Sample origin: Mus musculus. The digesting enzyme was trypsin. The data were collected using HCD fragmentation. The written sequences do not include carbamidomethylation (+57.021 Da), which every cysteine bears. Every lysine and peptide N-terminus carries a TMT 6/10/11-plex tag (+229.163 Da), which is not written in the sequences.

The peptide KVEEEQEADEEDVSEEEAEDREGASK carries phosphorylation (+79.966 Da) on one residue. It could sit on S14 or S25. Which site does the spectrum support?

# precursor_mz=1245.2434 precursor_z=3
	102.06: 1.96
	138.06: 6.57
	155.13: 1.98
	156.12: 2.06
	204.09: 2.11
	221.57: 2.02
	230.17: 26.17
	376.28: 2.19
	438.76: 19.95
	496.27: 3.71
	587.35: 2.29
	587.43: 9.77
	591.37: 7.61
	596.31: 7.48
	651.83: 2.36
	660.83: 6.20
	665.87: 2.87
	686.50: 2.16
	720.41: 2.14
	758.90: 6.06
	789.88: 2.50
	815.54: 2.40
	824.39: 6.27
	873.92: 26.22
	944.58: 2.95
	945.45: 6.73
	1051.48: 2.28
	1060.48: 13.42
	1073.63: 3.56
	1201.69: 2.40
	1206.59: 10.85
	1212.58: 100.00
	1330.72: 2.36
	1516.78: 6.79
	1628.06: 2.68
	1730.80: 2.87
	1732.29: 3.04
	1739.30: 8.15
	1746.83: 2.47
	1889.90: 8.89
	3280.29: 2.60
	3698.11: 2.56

S14 is the modified position, so the peptide reads KVEEEQEADEEDVS[+79.9663]EEEAEDREGASK. There is a fit between y6++ at 438.76, y4+ at 591.37 and y9++ at 596.31 and S14, and none between y6++ at 438.76, y4+ at 591.37 and y9++ at 596.31 and S25.

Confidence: very high
Fragment assignments: immonium E at 102.06 | whole tag at 230.17 | y1+ at 376.28 | y6++ at 438.76 | y7++ at 496.27 | b1+ at 587.43 | y4+ at 591.37 | y9++ at 596.31 | y10-H2O++ at 651.83 | y10++ at 660.83 | b7++ at 665.87 | b2+ at 686.50 | y5+ at 720.41 | b9++ at 758.90 | y12++ at 789.88 | b3+ at 815.54 | y13-H3PO4++ at 824.39 | y14-H3PO4++ at 873.92 | b4+ at 944.58 | b12++ at 945.45 | y17-H3PO4++ at 1060.48 | b5+ at 1073.63 | b6+ at 1201.69 | precursor-H3PO4+++ at 1212.58 | b7+ at 1330.72 | b9+ at 1516.78 | y14-H3PO4+ at 1746.83 | b12+ at 1889.90